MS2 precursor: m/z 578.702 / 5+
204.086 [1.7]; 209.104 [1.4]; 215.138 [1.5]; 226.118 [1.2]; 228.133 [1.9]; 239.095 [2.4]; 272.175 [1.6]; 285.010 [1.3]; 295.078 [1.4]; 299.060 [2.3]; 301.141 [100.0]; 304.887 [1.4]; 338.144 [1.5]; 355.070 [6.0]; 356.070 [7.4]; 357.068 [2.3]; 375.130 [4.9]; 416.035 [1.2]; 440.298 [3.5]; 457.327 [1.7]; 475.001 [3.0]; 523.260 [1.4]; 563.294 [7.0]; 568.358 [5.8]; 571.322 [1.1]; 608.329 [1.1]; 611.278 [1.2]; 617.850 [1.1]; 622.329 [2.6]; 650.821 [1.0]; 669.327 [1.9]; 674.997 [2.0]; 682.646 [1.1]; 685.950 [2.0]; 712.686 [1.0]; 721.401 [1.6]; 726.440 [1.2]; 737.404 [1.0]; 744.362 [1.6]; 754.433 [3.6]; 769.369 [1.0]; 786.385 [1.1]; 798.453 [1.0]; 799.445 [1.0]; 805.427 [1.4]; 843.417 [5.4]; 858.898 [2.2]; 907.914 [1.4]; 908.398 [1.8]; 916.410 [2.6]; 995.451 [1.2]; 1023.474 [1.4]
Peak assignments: 563.294 -> y4, 805.427 -> y6, 843.417 -> y13(2+), 674.997 -> y16(3+), 712.686 -> y17(3+), 440.298 -> b4, 568.358 -> b5, 754.433 -> b6, 786.385 -> y12-17(2+), 737.404 -> b6-17, 726.440 -> a6
Putative peptide: VRALQWIEAHPYKEEYANKPQRY (confidence 0.90)
Mods: none; Chemical formula: C133H197N37O36; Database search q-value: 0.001; Measured neutral mass: 2888.474 Da

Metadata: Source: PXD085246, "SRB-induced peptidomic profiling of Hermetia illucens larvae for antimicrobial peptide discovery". In terms of species, the sample is from Hermetia illucens. Sample details: material: whole larvae; time: fifth-instar larvae, 24 h after challenge; treatment: untreated control; extract: 8 M urea lysate, ultrafiltration filtrate (peptides). The peptides under study were measured in the absence of a protease digestion step. MS instrument: Q Exactive HF-X | fragmentation: HCD.